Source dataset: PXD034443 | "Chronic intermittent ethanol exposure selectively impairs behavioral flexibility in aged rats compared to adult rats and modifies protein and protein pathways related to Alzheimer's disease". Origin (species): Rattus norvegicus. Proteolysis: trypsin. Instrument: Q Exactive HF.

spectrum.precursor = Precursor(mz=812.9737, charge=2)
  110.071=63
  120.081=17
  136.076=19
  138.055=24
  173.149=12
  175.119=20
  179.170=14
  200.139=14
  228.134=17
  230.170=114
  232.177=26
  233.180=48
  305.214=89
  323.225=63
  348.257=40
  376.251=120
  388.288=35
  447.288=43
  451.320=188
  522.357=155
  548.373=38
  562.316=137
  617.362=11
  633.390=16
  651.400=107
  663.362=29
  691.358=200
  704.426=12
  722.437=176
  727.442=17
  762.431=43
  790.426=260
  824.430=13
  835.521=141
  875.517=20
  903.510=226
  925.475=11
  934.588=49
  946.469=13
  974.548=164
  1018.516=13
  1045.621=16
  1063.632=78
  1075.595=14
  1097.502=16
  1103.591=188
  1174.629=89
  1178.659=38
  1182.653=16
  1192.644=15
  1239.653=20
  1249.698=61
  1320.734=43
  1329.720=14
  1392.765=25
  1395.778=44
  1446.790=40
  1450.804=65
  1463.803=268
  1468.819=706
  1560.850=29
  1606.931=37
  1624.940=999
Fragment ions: 451.320 y1 +K[+304.2071]; 522.357 y2 +A; 651.400 y3 +E; 722.437 y4 +A; 835.521 y5 +L; 934.588 y6 +V; 1063.632 y7 +E; 1178.659 y8 +D; 1249.698 y9 +A; 376.251 b1 +[+304.2071]-A; 447.288 b2 +A; 562.316 b3 +D; 691.358 b4 +E; 790.426 b5 +V; 903.510 b6 +L; 974.548 b7 +A; 1103.591 b8 +E; 1174.629 b9 +A; 633.390 y3-H2O; 704.426 y4-H2O; 1045.621 y7-H2O; 348.257 a1; 663.362 a4; 762.431 a5; 875.517 a6; 1075.595 a8; 1624.940 parent; 305.214 tag ion
Peptide matches:
1. [+304.2071]-AADEVLAEAK[+304.2071]: very strong
Modifications: a TMTpro tag on the N-terminus and a TMTpro tag on K10
Formula: C59[13C]14H123N13[15N]4O23
Theoretical neutral mass: 1623.9329 Da
Mass error: -0.0 ppm
Intensity explained: 66%
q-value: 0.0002
Neutral mass: 1623.933 Da
Residues the ladder does not order: none